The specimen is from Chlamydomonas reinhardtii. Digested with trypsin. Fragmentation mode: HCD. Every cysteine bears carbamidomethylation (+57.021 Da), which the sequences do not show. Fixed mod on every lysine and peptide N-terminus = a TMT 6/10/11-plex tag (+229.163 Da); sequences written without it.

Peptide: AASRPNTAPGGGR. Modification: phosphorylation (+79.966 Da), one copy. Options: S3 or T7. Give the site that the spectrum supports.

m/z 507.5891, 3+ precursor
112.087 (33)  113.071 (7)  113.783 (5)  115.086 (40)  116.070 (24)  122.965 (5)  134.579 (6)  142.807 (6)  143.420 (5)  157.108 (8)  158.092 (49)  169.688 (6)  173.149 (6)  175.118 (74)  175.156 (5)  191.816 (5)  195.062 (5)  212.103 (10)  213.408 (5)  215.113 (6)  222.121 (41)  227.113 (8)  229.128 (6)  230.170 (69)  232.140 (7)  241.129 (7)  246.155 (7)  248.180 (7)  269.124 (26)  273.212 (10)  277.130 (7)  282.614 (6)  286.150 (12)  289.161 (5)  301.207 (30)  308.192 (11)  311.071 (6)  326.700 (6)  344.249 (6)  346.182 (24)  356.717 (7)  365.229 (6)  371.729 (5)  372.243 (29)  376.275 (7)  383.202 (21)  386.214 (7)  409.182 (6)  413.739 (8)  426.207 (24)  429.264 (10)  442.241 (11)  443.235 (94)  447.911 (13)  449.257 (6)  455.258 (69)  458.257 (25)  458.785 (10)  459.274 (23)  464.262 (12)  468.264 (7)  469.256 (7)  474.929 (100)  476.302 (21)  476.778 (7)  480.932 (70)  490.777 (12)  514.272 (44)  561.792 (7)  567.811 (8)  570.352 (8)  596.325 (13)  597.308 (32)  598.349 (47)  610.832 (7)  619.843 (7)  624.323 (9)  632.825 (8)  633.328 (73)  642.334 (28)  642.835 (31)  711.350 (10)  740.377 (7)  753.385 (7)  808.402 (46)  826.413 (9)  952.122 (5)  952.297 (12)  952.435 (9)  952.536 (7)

The site is T7, that is, AASRPNT[Phospho]APGGGR. T7, not S3, is consistent with b4^2 at 308.192, b6^2 at 413.739 and b3 at 459.274.

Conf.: 0.99
Marked peaks:
- 112.087: immonium R-NH3
- 157.108: y1-H2O
- 158.092: y1-NH3
- 175.118: y1
- 212.103: internal PN
- 215.113: y2-NH3
- 222.121: y5^2
- 230.170: intact tag
- 232.140: y2
- 269.124: internal PGGG
- 273.212: a1
- 289.161: y3
- 301.207: b1
- 308.192: b4^2
- 344.249: a2
- 346.182: y4
- 356.717: b5^2
- 372.243: b2
- 413.739: b6^2
- 426.207: y5-NH3
- 443.235: y5
- 455.258: b7-H3PO4^2
- 459.274: b3
- 474.929: precursor-H3PO4^3
- 490.777: b8-H3PO4^2
- 514.272: y6
- 561.792: y12-H3PO4^2
- 567.811: b10-H3PO4^2
- 596.325: b11-H3PO4^2
- 597.308: y7-H3PO4
- 598.349: b4-NH3
- 711.350: y8-H3PO4
- 808.402: y9-H3PO4